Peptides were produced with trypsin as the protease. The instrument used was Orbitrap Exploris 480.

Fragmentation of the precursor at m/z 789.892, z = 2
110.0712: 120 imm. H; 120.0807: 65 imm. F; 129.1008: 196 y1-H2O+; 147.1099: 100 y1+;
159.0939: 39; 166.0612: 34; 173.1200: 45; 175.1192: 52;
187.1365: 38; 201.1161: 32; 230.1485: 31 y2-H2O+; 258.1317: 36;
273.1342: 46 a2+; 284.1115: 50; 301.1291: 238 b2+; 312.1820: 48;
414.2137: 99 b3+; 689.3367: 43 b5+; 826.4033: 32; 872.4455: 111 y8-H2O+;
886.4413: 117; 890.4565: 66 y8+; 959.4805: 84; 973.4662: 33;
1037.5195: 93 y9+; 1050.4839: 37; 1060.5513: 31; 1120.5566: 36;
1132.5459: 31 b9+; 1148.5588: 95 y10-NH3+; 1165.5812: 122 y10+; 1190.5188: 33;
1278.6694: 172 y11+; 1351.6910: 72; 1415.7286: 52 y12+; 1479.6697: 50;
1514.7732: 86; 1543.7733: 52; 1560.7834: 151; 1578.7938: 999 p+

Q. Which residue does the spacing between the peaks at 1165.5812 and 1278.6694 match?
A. The spacing comes out at 113.0882. That corresponds to leucine or isoleucine (L/I), residue mass 113.0841.

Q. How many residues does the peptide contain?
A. It has 13 residues.

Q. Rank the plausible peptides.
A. YHIQFSVQEQATK
Match probability: 0.90

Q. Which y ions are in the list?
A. y1, y8, y9, y10, y11 and y12.

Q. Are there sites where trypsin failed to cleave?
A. None were missed.

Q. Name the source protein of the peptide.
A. Latexin-like (Lxn, A0AAD8G599, Acipenser oxyrinchus), residues 119 to 131.